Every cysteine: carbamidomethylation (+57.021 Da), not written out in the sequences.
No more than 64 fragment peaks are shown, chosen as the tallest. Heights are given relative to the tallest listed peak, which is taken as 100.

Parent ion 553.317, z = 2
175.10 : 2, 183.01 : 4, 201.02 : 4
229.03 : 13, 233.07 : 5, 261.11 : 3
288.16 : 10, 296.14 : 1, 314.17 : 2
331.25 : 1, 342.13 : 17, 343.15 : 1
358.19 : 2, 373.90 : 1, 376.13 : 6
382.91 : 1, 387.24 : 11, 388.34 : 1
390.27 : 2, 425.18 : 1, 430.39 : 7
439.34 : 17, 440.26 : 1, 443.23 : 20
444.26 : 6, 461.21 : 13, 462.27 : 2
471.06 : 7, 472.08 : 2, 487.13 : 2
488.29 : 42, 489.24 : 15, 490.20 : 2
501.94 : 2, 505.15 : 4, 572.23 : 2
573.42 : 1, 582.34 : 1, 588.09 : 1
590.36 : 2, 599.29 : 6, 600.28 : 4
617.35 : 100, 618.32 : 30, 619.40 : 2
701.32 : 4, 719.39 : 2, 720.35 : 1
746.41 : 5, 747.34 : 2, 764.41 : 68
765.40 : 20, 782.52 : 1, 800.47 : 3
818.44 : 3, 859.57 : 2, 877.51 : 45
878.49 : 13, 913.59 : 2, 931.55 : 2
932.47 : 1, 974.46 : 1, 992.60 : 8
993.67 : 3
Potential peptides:
1. LDLFETVLR, confident
Modifications: none
Chemical formula: C51H84N12O15
Monoisotopic mass: 1104.6179 Da
Share of listed intensity explained: 80%
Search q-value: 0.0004
Taxon: Mesomycoplasma hyopneumoniae
Neutral mass: 1104.619 Da
Residues the ladder does not order: none
Ion assignments:
y1	175.10
a2	201.02
b2	229.03
y2	288.16
b3	342.13
y3	387.24
y3 13C	388.34
y7^2	439.34
a4	461.21
y4	488.29
a5	590.36
y5-H2O	599.29
y5	617.35
b5	618.32
b5 13C	619.40
b6-H2O	701.32
b6	719.39
b6 13C	720.35
y6-H2O	746.41
y6	764.41
y6 13C	765.40
b7-H2O	800.47
b7	818.44
y7-H2O	859.57
y7	877.51
y7 13C	878.49
b8-H2O	913.59
b8	931.55
b8 13C	932.47
y8	992.60
y8 13C	993.67

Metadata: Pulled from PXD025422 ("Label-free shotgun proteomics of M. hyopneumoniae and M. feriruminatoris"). The study's record names Mesomycoplasma hyopneumoniae 232 and Mycoplasma feriruminatoris. Sample details: strain: 232; material: cells; medium: Hayflick medium without glucose with 0.5% sodium pyruvate; time: 48 h growth. The protease used was trypsin. Spectra were acquired by CID fragmentation; the instrument was LTQ Orbitrap Velos. Fragment tolerance: 0.5 m/z.